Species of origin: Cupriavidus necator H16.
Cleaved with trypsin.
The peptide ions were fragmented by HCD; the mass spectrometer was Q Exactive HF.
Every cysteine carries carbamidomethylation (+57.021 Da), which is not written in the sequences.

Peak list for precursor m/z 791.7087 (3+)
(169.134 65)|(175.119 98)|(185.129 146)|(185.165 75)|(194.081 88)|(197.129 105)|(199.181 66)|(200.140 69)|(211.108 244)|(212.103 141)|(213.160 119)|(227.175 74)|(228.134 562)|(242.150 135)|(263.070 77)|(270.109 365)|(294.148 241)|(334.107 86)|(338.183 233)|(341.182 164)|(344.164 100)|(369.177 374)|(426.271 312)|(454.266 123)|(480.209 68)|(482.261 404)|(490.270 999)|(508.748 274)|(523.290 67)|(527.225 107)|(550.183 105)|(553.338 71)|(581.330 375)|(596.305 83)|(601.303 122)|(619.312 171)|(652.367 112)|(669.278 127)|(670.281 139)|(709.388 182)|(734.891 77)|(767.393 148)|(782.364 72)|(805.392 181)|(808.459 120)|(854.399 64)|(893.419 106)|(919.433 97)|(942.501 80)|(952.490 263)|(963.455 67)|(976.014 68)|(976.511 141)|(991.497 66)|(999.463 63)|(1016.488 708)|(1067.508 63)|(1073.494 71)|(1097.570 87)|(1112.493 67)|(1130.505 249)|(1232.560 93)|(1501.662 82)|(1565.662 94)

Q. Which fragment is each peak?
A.
ion	m/z
y2+ +M[+15.9949]K	294.148
y4+ +PV	490.270
y5+ +E	619.312
y6+ +W	805.392
y7+ +N	919.433
y8+ +P	1016.488
y8++	508.748
y10+ +TD	1232.560
y13+ +ADM[+15.9949]	1565.662
y19++	1073.494
b2+ +VQ	228.134
b6+	596.305
b7+ +L	709.388
b8+ +V	808.459
y4-CH4SO+	426.271
y5-H2O+	601.303
y8-CH4SO+	952.490
y8-NH3+	999.463
y13-CH4SO+	1501.662
b2-NH3+	211.108
b5-NH3+	480.209
b10-H2O+	976.511
a2+	200.140
internal-PV-CO	169.134
internal-VL-CO	185.165
internal-PV	197.129
internal-PN	212.103
internal-VL	213.160
internal-DM[+15.9949]	263.070
internal-PGD	270.109
internal-ADM[+15.9949]	334.107
internal-PVM[+15.9949]	344.164
internal-PGDV	369.177
internal-PGDVL	482.261
internal-PNWE	527.225
internal-PGDVLV	581.330

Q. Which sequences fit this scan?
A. VQPGDVLVADM[+15.9949]TDPNWEPVM[+15.9949]K
Probability correct: 99%
Close rivals: none found

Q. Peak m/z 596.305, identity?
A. The identity of the m/z 596.305 peak is b6+: the first 6 residues (VQPGDV), charge 1+.

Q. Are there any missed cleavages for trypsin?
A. Count: 0.

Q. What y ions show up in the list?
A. y2, y4, y5, y6, y7, y8, y10, y13 and y19.